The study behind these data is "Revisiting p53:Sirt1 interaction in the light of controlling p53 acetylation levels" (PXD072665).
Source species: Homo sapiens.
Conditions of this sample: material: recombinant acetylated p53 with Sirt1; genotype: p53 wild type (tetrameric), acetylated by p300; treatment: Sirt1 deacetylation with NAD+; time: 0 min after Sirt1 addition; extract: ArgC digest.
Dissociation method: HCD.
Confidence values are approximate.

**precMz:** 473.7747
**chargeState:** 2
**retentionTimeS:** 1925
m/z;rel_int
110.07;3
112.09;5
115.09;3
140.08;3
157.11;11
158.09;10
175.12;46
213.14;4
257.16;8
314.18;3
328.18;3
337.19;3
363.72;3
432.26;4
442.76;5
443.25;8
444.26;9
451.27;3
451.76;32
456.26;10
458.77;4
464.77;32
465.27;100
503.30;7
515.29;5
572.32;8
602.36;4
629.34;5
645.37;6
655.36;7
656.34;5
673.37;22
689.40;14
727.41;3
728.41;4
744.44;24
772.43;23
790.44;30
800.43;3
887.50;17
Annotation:
ion	m/z
R-NH3 immonium	112.09
y1-H2O	157.11
y1-NH3	158.09
y1	175.12
y2-NH3	257.16
b7-H2O 2+	328.18
b7 2+	337.19
y4	432.26
b4	444.26
p-H2O 2+	464.77
p-NH3 2+	465.27
y5	503.30
b5	515.29
b6	572.32
y6	602.36
a7	645.37
b7-H2O	655.36
b7-NH3	656.34
b7	673.37
y7	689.40
a8	744.44
b8	772.43
y8	790.44
Leading candidate: RTSVAGTVR
How sure: 99%
Modifications: none
Theoretical neutral mass: 945.5356 Da
Precursor error: -0.8 ppm
Cleavages seen: 8 of 8
Protein match: NAD-dependent protein deacetylase sirtuin-1 (SIRT1, Q96EB6)
Location: 613-621
Taxon: Homo sapiens
Measured neutral mass: 945.535 Da
Cleavage: one end was not made by the enzyme
Residues the ladder does not order: none